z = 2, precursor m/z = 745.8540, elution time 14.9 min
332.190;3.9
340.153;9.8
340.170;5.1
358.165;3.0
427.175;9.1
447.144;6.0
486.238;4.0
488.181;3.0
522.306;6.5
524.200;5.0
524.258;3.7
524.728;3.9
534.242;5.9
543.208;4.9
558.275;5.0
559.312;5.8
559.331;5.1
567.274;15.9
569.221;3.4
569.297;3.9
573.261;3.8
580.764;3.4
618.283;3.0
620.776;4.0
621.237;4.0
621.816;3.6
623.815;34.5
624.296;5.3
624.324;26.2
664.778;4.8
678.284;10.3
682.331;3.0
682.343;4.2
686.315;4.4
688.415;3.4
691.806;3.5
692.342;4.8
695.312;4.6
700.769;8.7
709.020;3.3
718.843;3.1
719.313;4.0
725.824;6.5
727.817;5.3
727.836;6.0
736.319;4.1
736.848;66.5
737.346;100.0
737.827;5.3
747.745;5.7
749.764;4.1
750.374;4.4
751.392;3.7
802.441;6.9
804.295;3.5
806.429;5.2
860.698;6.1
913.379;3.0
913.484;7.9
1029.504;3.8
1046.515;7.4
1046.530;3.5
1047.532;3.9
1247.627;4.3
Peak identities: 332.19 = y3, 340.15 = b3-H2O, 358.17 = b3, 427.18 = b4-H2O, 558.28 = y10-H2O(2+), 559.31 = y5, 567.27 = y10(2+), 623.82 = y11(2+), 736.85 = precursor-H2O(2+), 737.35 = precursor-NH3(2+), 802.44 = y7, 804.30 = b7, 913.48 = y8-H2O, 1029.50 = y9-NH3, 1046.52 = y9
Hits:
- EDLSDEDKLNNAK - near certain, 99%
Monoisotopic mass: 1489.6896 Da
Mass error: +2.6 ppm
Matched intensity: 53%
Protein match: Plastin-1 (PLS1, A6H742)
Species: Bos taurus
Neutral mass: 1489.693 Da
Order not fixed by the main ion series: E1-D2, D5-E6, L9-N10, N11-K13

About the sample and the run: Source organism: Bos taurus. The digesting enzyme was trypsin. Instrument of acquisition: timsTOF Pro.